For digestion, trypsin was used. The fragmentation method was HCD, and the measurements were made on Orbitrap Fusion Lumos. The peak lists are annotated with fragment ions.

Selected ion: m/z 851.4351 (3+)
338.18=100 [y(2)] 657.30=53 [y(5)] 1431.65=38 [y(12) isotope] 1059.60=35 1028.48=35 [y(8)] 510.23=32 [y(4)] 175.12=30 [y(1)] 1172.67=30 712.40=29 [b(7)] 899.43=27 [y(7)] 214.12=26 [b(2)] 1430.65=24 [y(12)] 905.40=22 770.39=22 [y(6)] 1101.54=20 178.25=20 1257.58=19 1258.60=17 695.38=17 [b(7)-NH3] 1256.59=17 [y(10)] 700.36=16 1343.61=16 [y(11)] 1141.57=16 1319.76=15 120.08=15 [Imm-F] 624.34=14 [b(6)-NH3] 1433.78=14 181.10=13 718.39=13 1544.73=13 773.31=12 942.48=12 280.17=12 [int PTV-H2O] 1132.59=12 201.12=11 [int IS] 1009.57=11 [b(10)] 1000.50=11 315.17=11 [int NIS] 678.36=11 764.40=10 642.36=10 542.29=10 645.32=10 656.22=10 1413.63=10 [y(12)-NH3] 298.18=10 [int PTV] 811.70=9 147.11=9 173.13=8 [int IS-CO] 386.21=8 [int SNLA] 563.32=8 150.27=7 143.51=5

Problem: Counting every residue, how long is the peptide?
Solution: A total of 23 residues.

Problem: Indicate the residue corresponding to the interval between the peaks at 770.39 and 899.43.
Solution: The residue mass of glutamate (E) is 129.04, which matches the gap of 129.04.

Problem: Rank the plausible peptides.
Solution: VNISNLAPTVISSDLEELFGDYR, probability 99%

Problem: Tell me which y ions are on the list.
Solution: y1, y2, y4, y5, y6, y7, y8, y10, y11 and y12.

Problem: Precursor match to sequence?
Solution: Calc. m/z 851.4341, error +1.1 ppm.